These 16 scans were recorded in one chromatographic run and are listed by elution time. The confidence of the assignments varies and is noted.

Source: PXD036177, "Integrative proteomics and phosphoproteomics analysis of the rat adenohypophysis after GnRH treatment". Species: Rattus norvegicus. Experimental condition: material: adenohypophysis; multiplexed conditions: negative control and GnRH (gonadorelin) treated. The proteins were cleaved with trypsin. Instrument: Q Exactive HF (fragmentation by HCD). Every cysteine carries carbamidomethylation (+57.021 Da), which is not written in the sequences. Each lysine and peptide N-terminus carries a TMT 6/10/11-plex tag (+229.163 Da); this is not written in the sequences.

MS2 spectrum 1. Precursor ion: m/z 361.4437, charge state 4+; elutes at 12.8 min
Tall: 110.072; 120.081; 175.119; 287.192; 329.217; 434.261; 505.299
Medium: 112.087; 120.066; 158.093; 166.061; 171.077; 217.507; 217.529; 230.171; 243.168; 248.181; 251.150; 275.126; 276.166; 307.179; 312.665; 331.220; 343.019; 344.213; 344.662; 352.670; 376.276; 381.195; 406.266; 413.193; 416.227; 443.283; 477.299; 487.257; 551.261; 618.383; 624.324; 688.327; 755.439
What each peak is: imm(H) = 110.072 | imm(R-NH3) = 112.087 | imm(F) = 120.081 | y1-NH3 = 158.093 | y1 = 175.119 | tag ion = 230.171 | int IH = 251.150 | int HH = 275.126 | y2 = 276.166 | b1 = 287.192 | y6-CH4SO++ = 312.665 | y6++ = 344.662 | y7-CH4SO++ = 381.195 | a2 = 406.266 | y7++ = 413.193 | y4-CH4SO = 416.227 | b2 = 434.261 | a3 = 477.299 | b3 = 505.299 | y5 = 551.261 | b4 = 618.383 | y6-CH4SO = 624.324 | y6 = 688.327 | b5 = 755.439
Candidate peptides: {"GFAIHHAGM[+15.9949]TR": 0.99}
Order taken from the database: A7-M9

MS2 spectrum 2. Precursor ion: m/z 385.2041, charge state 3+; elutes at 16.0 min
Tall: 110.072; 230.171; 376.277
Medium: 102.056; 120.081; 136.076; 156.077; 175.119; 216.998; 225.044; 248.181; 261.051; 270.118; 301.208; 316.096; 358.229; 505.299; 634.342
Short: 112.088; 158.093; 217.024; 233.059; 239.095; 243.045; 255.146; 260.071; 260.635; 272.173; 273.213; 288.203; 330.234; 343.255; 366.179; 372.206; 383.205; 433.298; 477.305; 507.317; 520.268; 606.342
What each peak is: imm(E) = 102.056 | imm(H) = 110.072 | imm(F) = 120.081 | y1 = 156.077 | tag ion = 230.171 | y4++ = 260.635 | y2 = 270.118 | a1 = 330.234 | b1 = 358.229 | y3-NH3 = 366.179 | y3 = 383.205 | a2 = 477.305 | b2 = 505.299 | y4 = 520.268 | a3 = 606.342 | b3 = 634.342
Candidate peptides: {"QFEHLNH": 0.99}
Order taken from the database: none

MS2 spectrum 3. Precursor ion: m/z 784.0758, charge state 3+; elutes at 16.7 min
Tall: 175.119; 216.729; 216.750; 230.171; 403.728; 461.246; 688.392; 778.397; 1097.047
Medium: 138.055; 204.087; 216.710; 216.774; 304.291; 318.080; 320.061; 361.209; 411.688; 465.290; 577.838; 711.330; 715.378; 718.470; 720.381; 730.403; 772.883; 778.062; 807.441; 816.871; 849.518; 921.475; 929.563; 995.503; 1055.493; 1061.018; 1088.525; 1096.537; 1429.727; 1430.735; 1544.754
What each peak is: y1 = 175.119 | tag ion = 230.171 | b1 = 361.209 | y4++ = 403.728 | y5++ = 461.246 | b4++ = 465.290 | b6++ = 577.838 | y9++ = 711.330 | b8++ = 715.378 | b2 = 718.470 | b9++ = 772.883 | prec-H2O+++ = 778.062 | prec-NH3+++ = 778.397 | y11++ = 816.871 | y5 = 921.475 | b4 = 929.563 | y12++ = 995.503 | b8 = 1429.727 | b8 isotope = 1430.735 | b9 = 1544.754
Candidate peptides: {"MKPNPQCDDKNCR": 0.99}
Order taken from the database: P3-N4, P5-Q6, C7-D8, K10-C12

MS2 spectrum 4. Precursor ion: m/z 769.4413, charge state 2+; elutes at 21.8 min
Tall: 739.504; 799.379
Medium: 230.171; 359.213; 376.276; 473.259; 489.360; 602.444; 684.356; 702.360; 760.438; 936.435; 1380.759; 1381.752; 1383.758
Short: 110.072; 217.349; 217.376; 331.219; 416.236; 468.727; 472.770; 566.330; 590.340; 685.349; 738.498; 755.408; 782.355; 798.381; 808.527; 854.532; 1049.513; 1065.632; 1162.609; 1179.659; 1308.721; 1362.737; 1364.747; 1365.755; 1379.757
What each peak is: imm(H) = 110.072 | tag ion = 230.171 | a1 = 331.219 | b1 = 359.213 | y1 = 376.276 | b2 = 416.236 | b7++ = 468.727 | b3 = 473.259 | y2 = 489.360 | y9++ = 590.340 | y3 = 602.444 | b5 = 684.356 | y4 = 739.504 | prec-H2O++ = 760.438 | b6-NH3 = 782.355 | b6 = 799.379 | y5 = 854.532 | b7 = 936.435 | b8 = 1049.513 | y7 = 1065.632 | b9 = 1162.609 | y9 = 1179.659
Candidate peptides: {"EGGPNN[+0.9840]HLLK": 0.99}
Order taken from the database: P4-N5

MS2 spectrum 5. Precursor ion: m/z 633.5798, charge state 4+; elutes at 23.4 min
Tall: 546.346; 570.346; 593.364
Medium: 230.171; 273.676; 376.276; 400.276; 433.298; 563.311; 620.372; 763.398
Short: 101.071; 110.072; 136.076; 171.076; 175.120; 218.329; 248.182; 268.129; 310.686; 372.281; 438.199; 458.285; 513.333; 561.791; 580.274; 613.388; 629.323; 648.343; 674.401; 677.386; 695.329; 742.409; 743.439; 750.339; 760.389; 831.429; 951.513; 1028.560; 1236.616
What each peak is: int P[+15.9949]G = 171.076 | tag ion = 230.171 | int P[+15.9949]GP = 268.129 | y3++ = 273.676 | a2 = 372.281 | y1 = 376.276 | b2 = 400.276 | y2 = 433.298 | int P[+15.9949]GPP[+15.9949]G = 438.199 | y3 = 546.346 | y10++ = 563.311 | b4 = 570.346 | prec-NH3++++ = 629.323 | y12++ = 648.343 | y5 = 674.401 | b8 = 951.513 | y9 = 1028.560 | b11 = 1236.616
Candidate peptides: {"GLP[+15.9949]GPP[+15.9949]GNNGNP[+15.9949]GPP[+15.9949]GPSGAP[+15.9949]GK": 0.65}

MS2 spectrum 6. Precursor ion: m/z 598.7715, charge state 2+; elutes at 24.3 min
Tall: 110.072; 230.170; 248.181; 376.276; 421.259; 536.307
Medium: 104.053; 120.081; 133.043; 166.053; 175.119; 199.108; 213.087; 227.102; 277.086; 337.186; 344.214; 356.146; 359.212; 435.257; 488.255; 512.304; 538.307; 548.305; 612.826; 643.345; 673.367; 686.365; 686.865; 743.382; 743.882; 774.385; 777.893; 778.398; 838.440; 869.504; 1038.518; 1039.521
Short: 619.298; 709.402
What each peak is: imm(M) = 104.053 | y1 = 166.053 | tag ion = 230.170 | y2-H2O = 277.086 | b1 = 344.214 | b3 = 512.304 | b4 = 643.345 | b5 = 774.385
Candidate peptides: {"NPAMMQEM[+15.9949]": 0.80}

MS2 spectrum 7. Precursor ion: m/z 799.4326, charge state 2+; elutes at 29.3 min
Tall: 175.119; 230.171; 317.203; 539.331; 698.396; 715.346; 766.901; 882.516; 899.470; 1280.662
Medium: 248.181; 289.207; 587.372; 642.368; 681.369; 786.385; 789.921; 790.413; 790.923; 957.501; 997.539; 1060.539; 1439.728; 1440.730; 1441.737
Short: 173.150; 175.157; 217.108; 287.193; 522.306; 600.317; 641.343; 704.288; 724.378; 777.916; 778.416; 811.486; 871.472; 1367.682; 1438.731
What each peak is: y1 = 175.119 | tag ion = 230.171 | a1 = 289.207 | b1 = 317.203 | b4 = 600.317 | y7-NH3 = 681.369 | y7 = 698.396 | b5 = 715.346 | b6 = 786.385 | prec-H2O++ = 789.921 | prec-NH3++ = 790.413 | y8 = 811.486 | a7 = 871.472 | y9 = 882.516 | b7 = 899.470 | y10 = 997.539 | y13 = 1280.662
Candidate peptides: {"SPGEDALPGAGLQR via the M+1 peak": 0.90}
Order taken from the database: P2-E4, P8-Q13

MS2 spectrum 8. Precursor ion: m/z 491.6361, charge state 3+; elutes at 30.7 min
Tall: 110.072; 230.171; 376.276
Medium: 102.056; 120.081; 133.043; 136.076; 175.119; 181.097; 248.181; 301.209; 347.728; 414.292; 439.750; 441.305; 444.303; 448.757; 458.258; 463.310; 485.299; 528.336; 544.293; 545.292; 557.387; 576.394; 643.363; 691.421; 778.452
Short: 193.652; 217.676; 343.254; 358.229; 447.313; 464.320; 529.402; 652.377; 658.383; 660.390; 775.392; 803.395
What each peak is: imm(H) = 110.072 | tag ion = 230.171 | b1 = 343.254 | b4++ = 347.728 | y1 = 376.276 | b6-H2O++ = 439.750 | b2 = 444.303 | b6++ = 448.757 | y6++ = 458.258 | y2 = 463.310 | prec-H2O+++ = 485.299 | b3 = 557.387 | y3 = 576.394 | y4 = 691.421 | y5 = 778.452
Candidate peptides: {"LTIHSDLSK via the M+1 peak": 0.99}
Order taken from the database: none

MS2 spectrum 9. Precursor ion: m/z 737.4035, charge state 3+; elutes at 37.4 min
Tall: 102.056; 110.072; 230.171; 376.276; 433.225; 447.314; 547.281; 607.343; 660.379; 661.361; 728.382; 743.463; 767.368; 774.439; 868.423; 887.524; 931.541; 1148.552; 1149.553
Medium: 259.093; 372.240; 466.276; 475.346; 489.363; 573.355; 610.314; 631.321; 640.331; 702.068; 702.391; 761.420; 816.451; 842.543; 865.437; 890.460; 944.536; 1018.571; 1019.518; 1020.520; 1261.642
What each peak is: imm(H) = 110.072 | tag ion = 230.171 | y5-H2O++ = 372.240 | y1 = 376.276 | b5++ = 433.225 | y7++ = 466.276 | y2 = 475.346 | b7++ = 547.281 | b9-H2O++ = 631.321 | b9++ = 640.331 | b4 = 728.382 | y5-H2O = 743.463 | b5 = 865.437 | b14++ = 868.423 | y7 = 931.541 | y8 = 1018.571 | b9-H2O = 1261.642
Candidate peptides: {"TYFSHIDVSP[+15.9949]GSAQVK": 0.35}

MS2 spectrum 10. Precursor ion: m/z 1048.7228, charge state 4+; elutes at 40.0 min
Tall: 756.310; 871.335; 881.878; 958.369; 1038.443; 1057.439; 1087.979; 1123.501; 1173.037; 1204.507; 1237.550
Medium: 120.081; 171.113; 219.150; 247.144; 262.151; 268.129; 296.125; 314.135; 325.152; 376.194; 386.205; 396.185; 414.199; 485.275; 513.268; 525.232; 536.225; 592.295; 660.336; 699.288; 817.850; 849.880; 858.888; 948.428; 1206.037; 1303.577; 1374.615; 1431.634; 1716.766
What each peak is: imm(F) = 120.081 | int VA = 171.113 | int VF-CO = 219.150 | int VF = 247.144 | y2 = 262.151 | int PTD-H2O = 296.125 | int PTD = 314.135 | y3 = 376.194 | int PSTGA = 414.199 | int PSTGAV = 513.268 | y4 = 536.225 | b3 = 592.295 | y5 = 699.288 | y6 = 756.310 | b12++ = 817.850 | y16-H2O++ = 849.880 | y16++ = 858.888 | y7 = 871.335 | b13++ = 881.878 | b7 = 948.428 | y8 = 958.369 | b16++ = 1038.443 | y9 = 1057.439 | b17++ = 1087.979 | b18++ = 1123.501 | b19++ = 1173.037 | y10 = 1204.507 | y23-NH3++ = 1206.037 | b20++ = 1237.550 | y11 = 1303.577 | y12 = 1374.615 | y13 = 1431.634 | y16 = 1716.766
Candidate peptides: {"SM[+15.9949]QPGSDQNHFCQPTDVAVEPSTGAVFVSDGYCNSR via the M+2 peak": 0.98}
Order taken from the database: S1-Q3, P4-D7, Q8-C12, P14-D16, P21-T23, S35-R36

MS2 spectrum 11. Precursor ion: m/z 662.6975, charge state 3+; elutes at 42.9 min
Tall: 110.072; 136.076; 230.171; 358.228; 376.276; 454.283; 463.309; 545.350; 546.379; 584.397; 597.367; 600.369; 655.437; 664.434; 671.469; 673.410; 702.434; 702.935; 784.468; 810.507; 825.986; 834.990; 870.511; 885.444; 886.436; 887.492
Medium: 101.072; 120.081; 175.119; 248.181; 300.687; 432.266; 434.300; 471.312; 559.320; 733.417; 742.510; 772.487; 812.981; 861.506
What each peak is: imm(Q) = 101.072 | y1 = 175.119 | tag ion = 230.171 | b2 = 432.266 | b3 = 545.350 | y5 = 559.320 | b4 = 673.410 | y8 = 885.444
Candidate peptides: {"TTLQVDTLNT[-18.0106]ELAAER": 0.60, "TTLQVDTLNTE[-18.0106]LAAER": 0.20}
Too few site-determining ions to place the modification firmly.

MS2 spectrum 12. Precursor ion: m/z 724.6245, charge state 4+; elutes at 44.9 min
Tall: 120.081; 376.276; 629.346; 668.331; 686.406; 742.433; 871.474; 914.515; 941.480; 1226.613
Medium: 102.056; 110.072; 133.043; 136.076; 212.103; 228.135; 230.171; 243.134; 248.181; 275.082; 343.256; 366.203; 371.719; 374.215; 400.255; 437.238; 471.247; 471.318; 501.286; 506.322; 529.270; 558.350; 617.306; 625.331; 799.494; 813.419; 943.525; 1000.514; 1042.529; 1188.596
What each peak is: imm(E) = 102.056 | int GGL = 228.135 | tag ion = 230.171 | y4 = 374.215 | y9++ = 471.247 | b3 = 501.286 | y6 = 617.306 | b4 = 629.346 | b5 = 742.433 | b6 = 871.474 | y9 = 941.480 | b7 = 1000.514 | y10 = 1042.529 | y12 = 1226.613
Candidate peptides: {"DVGQLEEGASGGLLNPSTPNLQDGAAR": 0.90}
Order taken from the database: D1-G3, G8-N15, P16-S17, P19-L21, Q22-D23, G24-R27

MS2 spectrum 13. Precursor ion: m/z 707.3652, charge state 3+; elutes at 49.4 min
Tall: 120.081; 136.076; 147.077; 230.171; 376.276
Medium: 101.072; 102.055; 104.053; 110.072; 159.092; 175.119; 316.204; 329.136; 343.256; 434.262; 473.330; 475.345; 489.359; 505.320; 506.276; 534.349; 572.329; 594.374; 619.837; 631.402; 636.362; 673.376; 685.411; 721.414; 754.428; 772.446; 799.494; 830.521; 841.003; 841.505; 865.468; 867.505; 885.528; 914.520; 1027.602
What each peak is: imm(Q) = 101.072 | imm(E) = 102.055 | imm(M) = 104.053 | y1 = 147.077 | tag ion = 230.171 | b3 = 572.329 | b4 = 685.411 | b5-H2O = 754.428 | b5 = 772.446 | b6-H2O = 867.505 | b6 = 885.528
Candidate peptides: {"NEVISLMEAN[+0.9840]GVGGATSLQ": 0.60}

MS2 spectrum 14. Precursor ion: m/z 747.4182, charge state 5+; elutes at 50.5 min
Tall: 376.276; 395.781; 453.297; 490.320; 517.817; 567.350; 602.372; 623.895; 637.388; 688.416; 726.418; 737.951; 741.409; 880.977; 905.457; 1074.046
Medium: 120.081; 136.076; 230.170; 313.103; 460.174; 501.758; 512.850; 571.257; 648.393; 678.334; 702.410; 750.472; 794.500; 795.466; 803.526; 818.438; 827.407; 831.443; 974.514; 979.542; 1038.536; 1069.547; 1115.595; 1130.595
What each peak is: imm(F) = 120.081 | tag ion = 230.170 | y1 = 376.276 | y3++ = 395.781 | b4 = 678.334 | b9++ = 702.410 | b11++ = 831.443 | b12++ = 880.977 | b15++ = 1038.536 | b16++ = 1074.046 | b17++ = 1130.595
Candidate peptides: {"N[+0.9840]GFEPASLKEEVGEEAIVELVENGKK": 0.80}

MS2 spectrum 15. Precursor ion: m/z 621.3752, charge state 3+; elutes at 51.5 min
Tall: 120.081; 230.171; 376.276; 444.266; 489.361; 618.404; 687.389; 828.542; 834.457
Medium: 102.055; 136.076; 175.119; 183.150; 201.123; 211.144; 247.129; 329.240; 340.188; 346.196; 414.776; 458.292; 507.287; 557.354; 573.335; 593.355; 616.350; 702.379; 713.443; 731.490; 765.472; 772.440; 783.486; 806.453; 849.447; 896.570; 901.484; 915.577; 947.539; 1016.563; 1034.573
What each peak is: imm(E) = 102.055 | imm(F) = 120.081 | int PL-CO = 183.150 | int LS = 201.123 | int PL = 211.144 | tag ion = 230.171 | b1 = 329.240 | int PLE = 340.188 | y1 = 376.276 | y5++ = 414.776 | b2 = 444.266 | y6++ = 458.292 | y2 = 489.361 | b4 = 616.350 | y3 = 618.404 | b5 = 687.389 | y4 = 731.490 | y5 = 828.542 | b6 = 834.457 | y6 = 915.577 | b7 = 947.539 | b8-H2O = 1016.563 | b8 = 1034.573
Candidate peptides: {"VN[+0.9840]TAAFLSPLELK": 0.99}
Order taken from the database: T3-A4

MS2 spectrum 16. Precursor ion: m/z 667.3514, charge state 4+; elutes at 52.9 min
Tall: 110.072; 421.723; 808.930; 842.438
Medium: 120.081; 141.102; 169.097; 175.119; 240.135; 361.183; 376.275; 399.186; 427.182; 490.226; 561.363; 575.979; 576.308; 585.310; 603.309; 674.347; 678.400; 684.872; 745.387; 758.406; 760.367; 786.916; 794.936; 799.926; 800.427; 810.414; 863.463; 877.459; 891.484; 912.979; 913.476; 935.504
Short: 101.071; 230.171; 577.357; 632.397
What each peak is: none
Candidate peptides: no peptide assigned